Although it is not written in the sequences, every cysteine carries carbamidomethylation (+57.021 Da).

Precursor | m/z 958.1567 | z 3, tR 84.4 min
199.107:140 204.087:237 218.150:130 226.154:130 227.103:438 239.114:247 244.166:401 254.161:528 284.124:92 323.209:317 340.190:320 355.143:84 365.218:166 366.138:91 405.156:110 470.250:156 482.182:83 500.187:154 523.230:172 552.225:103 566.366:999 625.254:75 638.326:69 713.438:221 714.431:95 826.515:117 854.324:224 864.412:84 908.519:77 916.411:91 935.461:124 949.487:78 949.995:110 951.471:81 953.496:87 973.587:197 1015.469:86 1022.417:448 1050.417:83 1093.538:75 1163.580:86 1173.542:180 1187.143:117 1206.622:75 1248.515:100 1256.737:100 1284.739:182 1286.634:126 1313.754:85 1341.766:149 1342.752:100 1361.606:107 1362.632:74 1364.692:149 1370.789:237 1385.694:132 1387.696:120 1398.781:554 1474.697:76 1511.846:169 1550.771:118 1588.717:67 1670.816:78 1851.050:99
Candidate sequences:
  THTCPPCPAPELLGGPS[+27.9949]VFLFPPKPK (0.85)
Modifications: formylation on S17
Monoisotopic mass: 2871.4452 Da
Explained intensity: 55%
Cleavages seen: 14 of 25
Measured neutral mass: 2871.448 Da
Matched peaks: y2 244.17; y5 566.37; y6 713.44; y7 826.52; y8 973.59; y11 1284.74; y12 1341.77; y13 1398.78; y14 1511.85; y17 1851.05; y22^2+ 1187.14; b2 239.11; b4 500.19; b7 854.32; b9 1022.42; b11 1248.52; b12 1361.61; b13 1474.70; b15 1588.72; y2-H2O 226.15; b4-H2O 482.18; int. PE-CO 199.11; int. PE 227.10; int. PPK 323.21; int. CPP 355.14; int. PPCPA 523.23

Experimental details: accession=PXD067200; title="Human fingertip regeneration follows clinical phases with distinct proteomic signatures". Biological source: Homo sapiens. Experimental condition: material: wound fluid; clinical group: fingertip amputation wound; treatment: silicone finger cap. Peptides were generated by digestion with trypsin. Note that the instrument was Q Exactive HF.